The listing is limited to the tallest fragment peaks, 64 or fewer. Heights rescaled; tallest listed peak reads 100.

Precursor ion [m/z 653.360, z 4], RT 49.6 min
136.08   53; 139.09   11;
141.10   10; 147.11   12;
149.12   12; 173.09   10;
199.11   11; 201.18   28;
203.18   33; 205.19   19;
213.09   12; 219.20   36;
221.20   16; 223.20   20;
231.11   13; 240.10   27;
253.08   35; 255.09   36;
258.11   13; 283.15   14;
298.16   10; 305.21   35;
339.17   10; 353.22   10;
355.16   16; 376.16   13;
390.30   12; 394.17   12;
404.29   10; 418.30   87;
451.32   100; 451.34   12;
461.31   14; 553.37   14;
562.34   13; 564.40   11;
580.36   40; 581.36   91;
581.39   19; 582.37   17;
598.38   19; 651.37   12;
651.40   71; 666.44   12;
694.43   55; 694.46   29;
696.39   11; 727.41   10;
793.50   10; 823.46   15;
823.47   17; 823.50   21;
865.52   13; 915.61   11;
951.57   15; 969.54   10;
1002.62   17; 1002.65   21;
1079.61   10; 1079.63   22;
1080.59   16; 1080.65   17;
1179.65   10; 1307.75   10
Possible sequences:
  [iTRAQ8plex]-LYLEQQVQFYETIAEK[iTRAQ8plex] - 99%
Modifications: an iTRAQ 8-plex tag on the N-terminus and an iTRAQ 8-plex tag on K16; Calculated monoisotopic mass: 2609.4202 Da; Intensity explained: 42%; Cleavages seen: 9 of 15; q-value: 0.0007; Source protein: Sorting nexin (SNX9, A0ABI7XMH5); Residues: 596-611; Taxon: Felis catus
Assignments: imm Y (136.08); cleaved tag (305.21); a1 (390.30); b1 (418.30); y1 (451.32); a2 (553.37); y2-H2O (562.34); y2 (580.36); b2 (581.36); y3 (651.40); a3 (666.44); b3 (694.46); b4 (823.47); y5 (865.52); b6 (1079.61)

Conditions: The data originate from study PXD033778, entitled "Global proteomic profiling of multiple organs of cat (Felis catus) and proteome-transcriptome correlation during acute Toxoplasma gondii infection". Sample from Felis catus. Sample conditions: time: 7 days post-infection. Protein cleavage by trypsin. Instrument | TripleTOF 5600.